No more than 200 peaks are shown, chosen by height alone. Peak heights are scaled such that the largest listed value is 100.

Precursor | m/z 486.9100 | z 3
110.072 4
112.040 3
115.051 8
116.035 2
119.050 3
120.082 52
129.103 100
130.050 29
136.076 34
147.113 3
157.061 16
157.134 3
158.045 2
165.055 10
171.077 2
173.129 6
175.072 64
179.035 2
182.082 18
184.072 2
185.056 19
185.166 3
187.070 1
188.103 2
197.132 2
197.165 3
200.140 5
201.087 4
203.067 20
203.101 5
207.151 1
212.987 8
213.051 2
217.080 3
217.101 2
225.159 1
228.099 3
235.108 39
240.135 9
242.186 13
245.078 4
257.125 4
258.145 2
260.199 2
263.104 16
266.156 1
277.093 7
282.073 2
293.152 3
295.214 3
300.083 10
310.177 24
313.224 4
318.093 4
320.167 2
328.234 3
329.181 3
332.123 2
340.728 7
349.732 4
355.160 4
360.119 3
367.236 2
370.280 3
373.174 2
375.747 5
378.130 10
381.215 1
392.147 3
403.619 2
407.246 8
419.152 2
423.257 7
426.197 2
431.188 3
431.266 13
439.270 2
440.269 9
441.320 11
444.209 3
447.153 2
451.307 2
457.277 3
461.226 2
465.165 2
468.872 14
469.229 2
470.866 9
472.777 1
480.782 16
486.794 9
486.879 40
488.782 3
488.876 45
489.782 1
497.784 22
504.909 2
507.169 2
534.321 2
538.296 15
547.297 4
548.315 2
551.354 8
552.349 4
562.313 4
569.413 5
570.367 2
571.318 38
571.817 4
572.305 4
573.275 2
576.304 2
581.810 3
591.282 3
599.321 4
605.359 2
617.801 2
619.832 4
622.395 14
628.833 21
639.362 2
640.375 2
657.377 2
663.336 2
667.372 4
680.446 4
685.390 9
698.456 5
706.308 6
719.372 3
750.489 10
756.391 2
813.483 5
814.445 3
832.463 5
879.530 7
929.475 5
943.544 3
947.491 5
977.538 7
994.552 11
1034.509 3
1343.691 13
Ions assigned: a2 at 175.072, imm F at 120.082, internal DF-CO at 235.108, y9++ at 571.318, imm Y at 136.076, y2 at 310.177, y8++ at 497.784, y10++ at 628.833, b2 at 203.067, b2-H2O at 185.056, y1 at 182.082, internal DF at 263.104, y5 at 622.395, y7-H2O++ at 431.266, internal KL at 242.186, y11 at 1343.691, y8 at 994.552, internal KAKL at 441.320, y6 at 750.489, b3-H2O at 300.083, internal DFD at 378.130, y7++ at 440.269, internal EK-H2O at 240.135, y4 at 551.354, y7 at 879.530, y8-NH3 at 977.538, y3 at 423.257, y6++ at 375.747, internal KA at 200.140, internal AKL at 313.224, internal DE at 245.078, y9-H2O++ at 562.313, internal DEK-H2O at 355.160, y10-H2O++ at 619.832, y9++ 13C at 571.817, b3 at 318.093, internal EKA at 329.181, internal EKAK at 457.277, internal KAK at 328.234, y2-NH3 at 293.152, y8-H2O++ at 488.782, internal DEKA at 444.209, internal FDE at 392.147, internal KLK at 370.280, internal DE-CO at 217.080, internal DEK at 373.174, y6-NH3++ at 367.236, internal EK at 258.145, y5-NH3 at 605.359, y11-H2O++ at 663.336, b4-H2O at 447.153, internal DFDE at 507.169, b4 at 465.165, y9+++ at 381.215
Peptide matches:
1. DSDFDEKAKLKY (near certain)
Mods: none | Theoretical neutral mass: 1457.7038 Da | Intensity explained: 52% | Backbone bonds with an ion: 11 of 11 | Precursor neutral mass: 1457.708 Da

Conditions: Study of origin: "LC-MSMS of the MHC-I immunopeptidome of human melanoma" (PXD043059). Species of origin: Homo sapiens. Conditions of this sample: extract: MHC class I immunoprecipitated peptides. The peptides went into the measurement without being digested by a protease. Mass spectrometer used: orbitrap.